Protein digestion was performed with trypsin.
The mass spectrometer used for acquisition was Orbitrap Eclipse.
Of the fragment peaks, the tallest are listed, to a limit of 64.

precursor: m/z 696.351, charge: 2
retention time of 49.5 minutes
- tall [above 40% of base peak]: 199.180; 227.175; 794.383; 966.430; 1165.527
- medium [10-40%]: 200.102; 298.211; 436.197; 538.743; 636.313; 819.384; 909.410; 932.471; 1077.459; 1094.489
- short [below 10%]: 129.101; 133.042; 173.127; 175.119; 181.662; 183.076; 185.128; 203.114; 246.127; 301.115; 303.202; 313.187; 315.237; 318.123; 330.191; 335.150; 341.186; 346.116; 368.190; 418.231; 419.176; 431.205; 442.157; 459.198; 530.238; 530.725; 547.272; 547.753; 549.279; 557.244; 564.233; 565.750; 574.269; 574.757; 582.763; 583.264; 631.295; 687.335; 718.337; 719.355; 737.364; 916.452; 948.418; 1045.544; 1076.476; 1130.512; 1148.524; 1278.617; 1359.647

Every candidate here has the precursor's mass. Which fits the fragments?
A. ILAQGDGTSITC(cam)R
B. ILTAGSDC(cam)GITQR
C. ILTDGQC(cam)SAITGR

Pick A, ILAQGDGTSITC(cam)R. For the b and y ions, the match counts are 16 for A, 5 for B and 5 for C.

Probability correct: 0.99
Labelled peaks: 175.119 (y1), 335.150 (y2), 436.197 (y3), 549.279 (y4), 636.313 (y5), 737.364 (y6), 794.383 (y7), 909.410 (y8), 966.430 (y9), 1094.489 (y10), 547.753 (y10^2), 1165.527 (y11), 583.264 (y11^2), 1278.617 (y12), 227.175 (b2), 298.211 (b3), 318.123 (y2-NH3), 419.176 (y3-NH3), 719.355 (y6-H2O), 948.418 (y9-H2O), 1076.476 (y10-H2O), 1077.459 (y10-NH3), 538.743 (y10-H2O^2), 574.269 (y11-H2O^2), 574.757 (y11-NH3^2), 631.295 (y12-NH3^2), 199.180 (a2), 185.128 (int(LA)), 200.102 (int(AQ)), 301.115 (int(QGD)), 313.187 (int(LAQ)), 133.042 (imm C(cam))